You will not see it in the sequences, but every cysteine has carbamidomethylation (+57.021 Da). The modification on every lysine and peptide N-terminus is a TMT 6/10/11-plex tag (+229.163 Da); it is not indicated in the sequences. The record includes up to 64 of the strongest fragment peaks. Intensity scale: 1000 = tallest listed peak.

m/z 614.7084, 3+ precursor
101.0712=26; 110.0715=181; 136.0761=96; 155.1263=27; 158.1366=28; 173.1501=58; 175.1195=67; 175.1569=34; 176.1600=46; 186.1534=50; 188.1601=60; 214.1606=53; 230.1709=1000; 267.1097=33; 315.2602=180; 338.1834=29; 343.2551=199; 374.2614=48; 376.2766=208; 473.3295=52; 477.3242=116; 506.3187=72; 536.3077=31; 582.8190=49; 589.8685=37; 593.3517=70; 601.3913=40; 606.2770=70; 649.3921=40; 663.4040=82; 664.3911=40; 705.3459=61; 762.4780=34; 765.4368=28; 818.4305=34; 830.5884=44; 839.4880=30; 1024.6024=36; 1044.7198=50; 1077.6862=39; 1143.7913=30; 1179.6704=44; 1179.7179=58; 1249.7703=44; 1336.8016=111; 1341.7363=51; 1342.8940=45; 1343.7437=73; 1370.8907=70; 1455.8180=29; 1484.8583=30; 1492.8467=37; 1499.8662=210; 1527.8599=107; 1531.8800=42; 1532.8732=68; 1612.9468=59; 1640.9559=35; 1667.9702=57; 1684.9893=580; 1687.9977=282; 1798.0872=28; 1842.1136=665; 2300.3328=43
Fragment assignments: immonium Y at 136.0761 | whole tag at 230.1709 | a1 at 315.2602 | b1 at 343.2551 | y1 at 376.2766 | y2 at 477.3242 | b2 at 506.3187 | y6^2 at 589.8685 | b3 at 593.3517 | y3 at 663.4040 | b4 at 664.3911 | b5 at 765.4368 | y5 at 1077.6862 | b7 at 1179.7179 | y7 at 1249.7703 | y8 at 1336.8016 | y9 at 1499.8662 | p at 1842.1136
Rank 1: IYSATGKWTK
Probability correct: 0.99
Runners-up: none close
Share of listed intensity explained: 52% | Cleavages seen: 8 of 9 | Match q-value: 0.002 | Source protein: Leucine--tRNA ligase, mitochondrial (LARS2, Q15031) | Residues: 40-49 | Neutral mass: 1841.103 Da | Residues the ladder does not order: G6-K7

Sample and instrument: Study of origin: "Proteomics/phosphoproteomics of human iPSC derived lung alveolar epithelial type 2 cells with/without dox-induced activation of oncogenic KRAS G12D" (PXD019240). This one is from Homo sapiens. Sample conditions: strain: iPSC line with NKX2-1 GFP and SFTPC tdTomato reporters; material: iPSC-derived alveolar epithelial type 2 cells; genotype: doxycycline-inducible KRAS G12D in AAVS1; extract: whole proteome; tmt mix: doxycycline vs vehicle. Enzymatic digestion was performed using trypsin. For these measurements the instrument was Q Exactive HF-X. Processing: isotope clusters collapsed and converted to charge 1; other peaks left as measured.